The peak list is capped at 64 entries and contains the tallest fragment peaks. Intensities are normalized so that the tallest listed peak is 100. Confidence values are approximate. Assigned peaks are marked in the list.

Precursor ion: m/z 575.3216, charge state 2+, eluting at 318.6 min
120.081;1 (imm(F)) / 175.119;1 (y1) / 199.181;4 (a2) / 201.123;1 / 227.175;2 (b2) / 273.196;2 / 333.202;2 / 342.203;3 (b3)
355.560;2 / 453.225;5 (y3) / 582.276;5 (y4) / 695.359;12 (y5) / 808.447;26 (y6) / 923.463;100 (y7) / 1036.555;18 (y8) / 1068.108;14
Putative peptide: ILDLLEMFR, probability 99%
Calculated mass: 1148.6264 Da; Cleavages seen: 7 of 8; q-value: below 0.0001; Protein: DNA-directed RNA polymerase II RPB4 (BN1205_024190, A0A125YT17); Position in protein: 118-126; Organism: Toxoplasma gondii; Observed mass: 1148.629 Da; Order not shown by the fragments: M7-F8

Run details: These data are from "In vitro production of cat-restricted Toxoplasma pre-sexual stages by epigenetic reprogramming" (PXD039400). Species in the dataset: Homo sapiens and Toxoplasma gondii RH. Sample details: strain: RH AP2XII-1 mAID / AP2XI-2 mAID; material: infected human foreskin fibroblast cells; genotype: AP2XII-1 and AP2XI-2 conditional double knockdown (auxin-inducible degron); treatment: indole-3-acetic acid (AP2 depletion); time: 48 h; medium: DMEM with 10% fetal bovine serum. Protease used: trypsin. Measured on Q Exactive HF.